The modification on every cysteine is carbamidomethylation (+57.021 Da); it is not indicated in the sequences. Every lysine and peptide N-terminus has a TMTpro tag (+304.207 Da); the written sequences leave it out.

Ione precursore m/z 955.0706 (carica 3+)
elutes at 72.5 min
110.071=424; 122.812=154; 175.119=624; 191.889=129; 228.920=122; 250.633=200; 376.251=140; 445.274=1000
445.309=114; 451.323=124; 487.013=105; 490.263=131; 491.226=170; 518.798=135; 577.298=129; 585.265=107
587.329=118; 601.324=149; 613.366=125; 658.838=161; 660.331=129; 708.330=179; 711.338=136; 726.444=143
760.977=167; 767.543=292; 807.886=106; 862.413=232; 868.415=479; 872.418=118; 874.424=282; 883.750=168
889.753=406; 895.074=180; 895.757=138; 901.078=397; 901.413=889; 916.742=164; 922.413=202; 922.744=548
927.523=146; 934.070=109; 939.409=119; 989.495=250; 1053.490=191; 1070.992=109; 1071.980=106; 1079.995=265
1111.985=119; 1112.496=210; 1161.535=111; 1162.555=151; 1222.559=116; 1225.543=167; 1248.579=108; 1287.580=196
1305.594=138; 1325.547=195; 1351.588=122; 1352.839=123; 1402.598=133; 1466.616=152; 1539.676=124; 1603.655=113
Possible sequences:
1. AS[Phospho]PALGSGHHDGS[Phospho]GDSLEM[Oxidation]SSLDR | 0.99
Modifications: phosphorylation on S2, phosphorylation on S13 and oxidation on M19
Calculated mass: 2862.1853 Da
Bond coverage: 8 of 23
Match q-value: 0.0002
Residues the ladder does not order: S2-A4, L5-H9, H10-S13, G14-D15, S16-M19, S21-D23
Fragment matches:
- y1, 175.119
- y4, 490.263
- y5, 577.298
- y9, 1053.490
- y11, 1225.543
- b1, 376.251
- b4, 711.338
- b9, 1162.555
- y6-CH4SO, 660.331
- y9-CH4SO, 989.495
- y11-CH4SO, 1161.535
- y13-H3PO4, 1351.588
- y14-H3PO4, 1466.616
- y15-H3PO4, 1603.655
- y22-H3PO4++, 1111.985
- b2-H3PO4, 445.274
- b4-H3PO4, 613.366
- b5-H3PO4, 726.444
- b8-H3PO4, 927.523
- b10-H3PO4++, 601.324
- b11-H3PO4++, 658.838
- precursor-H3PO4+++, 922.413
- imm H, 110.071
- precursor-H3PO4+++ iso1, 922.744
- y22-H3PO4++ iso1, 1112.496

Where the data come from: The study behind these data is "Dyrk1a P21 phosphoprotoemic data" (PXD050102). This sample is of Mus musculus origin. Conditions of this sample: material: whole brain; time: postnatal day 21; extract: phosphopeptide immunoaffinity enrichment. Proteins were subjected to digestion with trypsin. Fragmentation was carried out by HCD, with Orbitrap Fusion as the instrument.